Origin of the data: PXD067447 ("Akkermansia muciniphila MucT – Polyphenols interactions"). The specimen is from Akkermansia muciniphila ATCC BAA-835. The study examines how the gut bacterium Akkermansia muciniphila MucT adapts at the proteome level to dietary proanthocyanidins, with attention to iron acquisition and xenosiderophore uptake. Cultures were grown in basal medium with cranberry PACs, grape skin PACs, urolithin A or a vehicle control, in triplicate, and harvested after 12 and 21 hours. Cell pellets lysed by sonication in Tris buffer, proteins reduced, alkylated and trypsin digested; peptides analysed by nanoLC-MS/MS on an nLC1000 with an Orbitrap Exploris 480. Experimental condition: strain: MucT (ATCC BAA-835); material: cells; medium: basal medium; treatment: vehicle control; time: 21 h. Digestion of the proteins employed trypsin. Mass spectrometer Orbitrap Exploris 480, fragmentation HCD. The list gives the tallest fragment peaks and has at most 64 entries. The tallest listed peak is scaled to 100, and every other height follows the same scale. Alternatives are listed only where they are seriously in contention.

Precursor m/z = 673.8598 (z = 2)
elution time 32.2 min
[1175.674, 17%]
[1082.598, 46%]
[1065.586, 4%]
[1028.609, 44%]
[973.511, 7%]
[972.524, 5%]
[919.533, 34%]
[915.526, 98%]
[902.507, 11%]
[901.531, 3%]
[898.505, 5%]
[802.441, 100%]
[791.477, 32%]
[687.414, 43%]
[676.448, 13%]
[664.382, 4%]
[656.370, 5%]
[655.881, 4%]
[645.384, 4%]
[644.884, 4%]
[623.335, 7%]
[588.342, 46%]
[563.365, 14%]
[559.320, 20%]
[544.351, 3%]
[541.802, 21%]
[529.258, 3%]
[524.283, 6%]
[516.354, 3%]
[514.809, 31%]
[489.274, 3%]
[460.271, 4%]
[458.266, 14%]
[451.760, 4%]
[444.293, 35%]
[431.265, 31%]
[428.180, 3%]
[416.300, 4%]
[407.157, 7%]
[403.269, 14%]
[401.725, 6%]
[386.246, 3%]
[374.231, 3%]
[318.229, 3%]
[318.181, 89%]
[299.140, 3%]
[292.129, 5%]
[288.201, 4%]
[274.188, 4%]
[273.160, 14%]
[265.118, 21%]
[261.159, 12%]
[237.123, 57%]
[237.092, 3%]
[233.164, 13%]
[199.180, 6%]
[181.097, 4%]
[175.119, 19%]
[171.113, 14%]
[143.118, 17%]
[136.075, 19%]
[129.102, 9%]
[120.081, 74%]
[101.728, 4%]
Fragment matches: y1 at 175.119, y2 at 288.201, y3 at 416.300, y4 at 563.365, y5 at 676.448, y6 at 791.477, y7 at 919.533, y7++ at 460.271, y8 at 1082.598, y8++ at 541.802, y9++ at 623.335, b2 at 265.118, b3 at 428.180, y7-H2O at 901.531, y7-NH3 at 902.507, y7-NH3++ at 451.760, a2 at 237.123, int(YQD) at 407.157, imm. F at 120.081, imm. Y at 136.075
Suggested sequence: TYYQDIFKLR
Confidence: secure, 99%
Matched intensity: 34%
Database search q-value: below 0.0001
From protein: Major facilitator superfamily MFS_1 (Amuc_1424, B2UKX3)
Taxon: Akkermansia muciniphila
Measured neutral mass: 1345.705 Da
Stretches of unproven order: none
Probable second peptide in the scan: GLFLIDKDGIVR (2+, m/z 673.40): b2 at 171.113, y2 at 274.188, b3 at 318.181, b4 at 431.265, y4 at 444.293, b5 at 544.351, y5 at 559.320, y6 at 687.414, y7 at 802.441, y8 at 915.526, y9 at 1028.609, y10 at 1175.674